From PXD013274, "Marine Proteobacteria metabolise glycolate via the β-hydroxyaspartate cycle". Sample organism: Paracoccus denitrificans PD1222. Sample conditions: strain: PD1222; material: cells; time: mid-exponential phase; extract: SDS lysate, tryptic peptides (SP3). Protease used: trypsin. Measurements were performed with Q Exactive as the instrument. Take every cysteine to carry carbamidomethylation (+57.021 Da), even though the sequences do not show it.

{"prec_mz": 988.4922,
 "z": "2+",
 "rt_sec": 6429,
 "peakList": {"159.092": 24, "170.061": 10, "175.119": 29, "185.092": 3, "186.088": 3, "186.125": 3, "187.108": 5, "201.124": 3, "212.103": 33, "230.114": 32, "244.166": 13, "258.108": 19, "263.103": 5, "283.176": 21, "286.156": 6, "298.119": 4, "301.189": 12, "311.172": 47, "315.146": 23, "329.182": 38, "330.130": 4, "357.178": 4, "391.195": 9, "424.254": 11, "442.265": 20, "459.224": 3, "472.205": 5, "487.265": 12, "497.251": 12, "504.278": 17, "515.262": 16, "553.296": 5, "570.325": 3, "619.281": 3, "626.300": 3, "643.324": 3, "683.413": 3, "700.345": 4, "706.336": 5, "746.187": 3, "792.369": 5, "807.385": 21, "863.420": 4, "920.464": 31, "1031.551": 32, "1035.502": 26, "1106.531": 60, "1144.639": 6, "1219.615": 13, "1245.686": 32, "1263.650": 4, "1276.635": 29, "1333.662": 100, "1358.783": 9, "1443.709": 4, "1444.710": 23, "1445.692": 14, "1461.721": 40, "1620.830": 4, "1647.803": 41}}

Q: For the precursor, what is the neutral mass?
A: Evaluating 2 × (m/z − 1.00728) gives 1974.970 Da.

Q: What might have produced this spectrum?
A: GATVWQGGIADLTSDLTDR (high)

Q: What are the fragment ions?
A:
1333.66  y13
1106.53  y10
311.17  b4-H2O
1647.80  y15
1461.72  y14
329.18  b4
212.10  b3-H2O
230.11  b3
920.46  y8
1276.64  y12
175.12  y1
1035.50  y9
159.09  imm W
1444.71  y14-NH3
315.15  internal-WQ
807.39  y7
504.28  y4
515.26  b5
1219.62  y11
487.27  a5
497.25  b5-H2O
301.19  a4
391.20  y3
286.16  internal-VW
706.34  y6
1443.71  y14-H2O
357.18  internal-GIAD
700.35  b7
643.32  b6
626.30  b6-NH3
201.12  internal-TV
186.09  internal-QG

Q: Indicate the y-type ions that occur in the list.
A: y1, y3, y4, y6, y7, y8, y9, y10, y11, y12, y13, y14 and y15.

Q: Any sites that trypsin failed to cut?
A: There are none.

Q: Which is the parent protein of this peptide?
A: Amino acid/amide ABC transporter ATP-binding protein 2, HAAT family (Pden_5099, A1BCB5), residues 207 to 225.

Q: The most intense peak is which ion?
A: At m/z 1333.662: y13, corresponding to the last 13 residues (GGIADLTSDLTDR), charge 1+.